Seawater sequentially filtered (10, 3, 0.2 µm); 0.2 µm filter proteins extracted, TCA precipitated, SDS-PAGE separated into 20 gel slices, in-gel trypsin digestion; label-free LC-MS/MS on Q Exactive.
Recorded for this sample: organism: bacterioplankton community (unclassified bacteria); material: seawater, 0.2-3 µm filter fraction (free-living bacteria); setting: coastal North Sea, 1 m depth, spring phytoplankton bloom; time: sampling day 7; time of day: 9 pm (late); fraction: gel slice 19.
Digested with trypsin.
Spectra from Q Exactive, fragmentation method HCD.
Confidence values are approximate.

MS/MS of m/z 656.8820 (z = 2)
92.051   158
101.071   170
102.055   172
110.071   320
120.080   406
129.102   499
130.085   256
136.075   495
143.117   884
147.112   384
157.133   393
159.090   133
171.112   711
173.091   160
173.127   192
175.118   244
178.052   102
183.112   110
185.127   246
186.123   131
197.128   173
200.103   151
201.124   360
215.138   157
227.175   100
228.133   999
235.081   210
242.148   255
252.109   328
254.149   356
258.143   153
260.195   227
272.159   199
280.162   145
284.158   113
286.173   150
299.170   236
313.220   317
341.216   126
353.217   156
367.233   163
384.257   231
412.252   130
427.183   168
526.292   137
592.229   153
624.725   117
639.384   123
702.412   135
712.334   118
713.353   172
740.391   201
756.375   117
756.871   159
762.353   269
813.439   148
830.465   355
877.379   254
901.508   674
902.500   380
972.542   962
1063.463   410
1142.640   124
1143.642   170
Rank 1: GLGLAAQNTNILK - 50%; else GLGLAAQNTNLLK - 50%
Explained peaks (first sequence): 147.112: y(1) | 260.195: y(2) | 702.412: y(6) | 830.465: y(7) | 901.508: y(8) | 972.542: y(9) | 1142.640: y(11) | 171.112: b(2) | 228.133: b(3) | 341.216: b(4) | 412.252: b(5) | 129.102: y(1)-H2O | 130.085: y(1)-NH3 | 813.439: y(7)-NH3 | 143.117: a(2) | 313.220: a(4) | 384.257: a(5) | 242.148: int GLA | 101.071: imm Q | 1143.642: y(11) iso1